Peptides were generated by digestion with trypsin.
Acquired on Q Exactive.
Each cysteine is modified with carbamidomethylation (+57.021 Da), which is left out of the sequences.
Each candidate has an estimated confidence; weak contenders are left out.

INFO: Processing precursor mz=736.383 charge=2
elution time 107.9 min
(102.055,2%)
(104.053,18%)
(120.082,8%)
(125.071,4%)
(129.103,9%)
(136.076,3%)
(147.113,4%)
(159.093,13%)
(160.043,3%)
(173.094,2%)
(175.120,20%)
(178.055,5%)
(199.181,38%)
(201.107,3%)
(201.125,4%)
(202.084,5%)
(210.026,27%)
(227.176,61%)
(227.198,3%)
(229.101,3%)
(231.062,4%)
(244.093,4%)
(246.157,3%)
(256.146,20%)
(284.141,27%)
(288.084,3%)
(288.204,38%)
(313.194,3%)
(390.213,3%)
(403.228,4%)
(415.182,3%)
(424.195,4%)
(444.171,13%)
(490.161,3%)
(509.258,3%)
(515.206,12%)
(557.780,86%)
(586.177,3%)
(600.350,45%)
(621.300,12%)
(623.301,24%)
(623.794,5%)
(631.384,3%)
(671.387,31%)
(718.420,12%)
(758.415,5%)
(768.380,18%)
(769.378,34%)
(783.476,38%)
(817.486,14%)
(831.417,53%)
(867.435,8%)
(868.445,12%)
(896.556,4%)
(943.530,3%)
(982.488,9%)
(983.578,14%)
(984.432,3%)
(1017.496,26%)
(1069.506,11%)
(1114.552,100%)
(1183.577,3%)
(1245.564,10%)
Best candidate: LLMPWCAPIGSAR
Probability: 99%
Modified residues: only the fixed ones
Monoisotopic mass: 1470.7476 Da
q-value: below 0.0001
Precursor neutral mass: 1470.751 Da
Residues whose order the peaks leave open: P8-I9, G10-S11
Fragment matches:
m/z 175.120: y1
m/z 246.157: y2
m/z 390.213: y4
m/z 600.350: y6
m/z 671.387: y7
m/z 831.417: y8
m/z 1017.496: y9
m/z 509.258: y9 2+
m/z 1114.552: y10
m/z 557.780: y10 2+
m/z 623.301: y11 2+
m/z 227.176: b2
m/z 199.181: a2
m/z 201.107: internal MP-CO
m/z 229.101: internal MP
m/z 256.146: internal PW-CO
m/z 284.141: internal PW
m/z 415.182: internal MPW
m/z 444.171: internal PWC
m/z 515.206: internal PWCA
m/z 104.053: M immonium
m/z 159.093: W immonium